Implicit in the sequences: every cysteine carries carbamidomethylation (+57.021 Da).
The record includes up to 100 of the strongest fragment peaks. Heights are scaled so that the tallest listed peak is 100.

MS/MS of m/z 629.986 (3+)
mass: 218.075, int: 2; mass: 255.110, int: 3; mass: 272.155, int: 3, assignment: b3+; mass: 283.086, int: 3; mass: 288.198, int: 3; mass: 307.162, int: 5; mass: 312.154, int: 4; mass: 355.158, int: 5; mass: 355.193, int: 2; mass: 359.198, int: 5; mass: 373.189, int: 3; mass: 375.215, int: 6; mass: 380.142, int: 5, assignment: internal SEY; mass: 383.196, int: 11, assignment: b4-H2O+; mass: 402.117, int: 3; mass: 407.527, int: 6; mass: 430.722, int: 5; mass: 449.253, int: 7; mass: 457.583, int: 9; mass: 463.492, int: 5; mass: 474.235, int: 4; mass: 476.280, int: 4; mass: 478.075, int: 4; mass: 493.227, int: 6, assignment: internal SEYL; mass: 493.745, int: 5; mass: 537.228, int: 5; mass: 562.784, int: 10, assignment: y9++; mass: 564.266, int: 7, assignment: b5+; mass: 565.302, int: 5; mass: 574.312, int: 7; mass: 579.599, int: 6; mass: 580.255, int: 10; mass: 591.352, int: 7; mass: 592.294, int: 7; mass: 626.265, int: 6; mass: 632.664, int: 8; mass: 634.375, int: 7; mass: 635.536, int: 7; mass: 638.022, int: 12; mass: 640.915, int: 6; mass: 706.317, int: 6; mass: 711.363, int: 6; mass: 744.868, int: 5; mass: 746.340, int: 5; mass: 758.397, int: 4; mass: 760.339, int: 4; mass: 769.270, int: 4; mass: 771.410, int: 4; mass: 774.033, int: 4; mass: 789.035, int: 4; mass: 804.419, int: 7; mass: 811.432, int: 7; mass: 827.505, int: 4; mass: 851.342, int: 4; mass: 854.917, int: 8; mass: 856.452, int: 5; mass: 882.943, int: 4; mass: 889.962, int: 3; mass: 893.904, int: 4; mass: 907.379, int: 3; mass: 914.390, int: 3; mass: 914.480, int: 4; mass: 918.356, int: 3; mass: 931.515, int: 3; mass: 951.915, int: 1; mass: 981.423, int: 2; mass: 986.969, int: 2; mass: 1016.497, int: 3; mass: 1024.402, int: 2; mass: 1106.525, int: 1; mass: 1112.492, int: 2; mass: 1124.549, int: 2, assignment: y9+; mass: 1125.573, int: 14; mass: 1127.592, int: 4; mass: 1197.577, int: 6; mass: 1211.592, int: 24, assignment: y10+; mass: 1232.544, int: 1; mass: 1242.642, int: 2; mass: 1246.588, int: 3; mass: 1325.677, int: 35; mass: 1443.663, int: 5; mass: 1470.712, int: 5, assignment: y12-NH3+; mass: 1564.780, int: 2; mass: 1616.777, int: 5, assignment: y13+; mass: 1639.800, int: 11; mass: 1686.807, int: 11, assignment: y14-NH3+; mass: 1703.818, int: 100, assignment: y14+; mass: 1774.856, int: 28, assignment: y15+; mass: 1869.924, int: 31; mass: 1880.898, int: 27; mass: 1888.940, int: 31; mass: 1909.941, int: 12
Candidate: LASEYLSPEEM(ox)VTFKK
Confidence: probable
Mods: oxidation on M11 | Calculated mass: 1886.9336 Da | Intensity explained: 30% | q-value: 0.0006 | Source protein: U4/U6.U5 tri-snRNP-associated protein 1 (Sart1, Q9Z315) | Taxon: Mus musculus | Observed mass: 1886.936 Da | Residues the ladder does not order: E4-Y5, P8-K16

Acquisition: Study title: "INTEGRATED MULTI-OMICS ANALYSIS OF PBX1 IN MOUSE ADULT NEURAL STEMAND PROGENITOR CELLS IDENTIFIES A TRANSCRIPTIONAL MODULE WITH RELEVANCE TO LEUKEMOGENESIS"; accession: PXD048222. Taxonomy: Mus musculus. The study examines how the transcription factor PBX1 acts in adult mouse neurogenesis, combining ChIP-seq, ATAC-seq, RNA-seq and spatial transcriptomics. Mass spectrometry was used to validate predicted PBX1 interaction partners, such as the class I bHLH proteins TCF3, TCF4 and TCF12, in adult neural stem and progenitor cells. The peptides come from proteins digested with trypsin. Instrument | timsTOF Pro 2. Note that fragments of known charge are reported as if singly charged.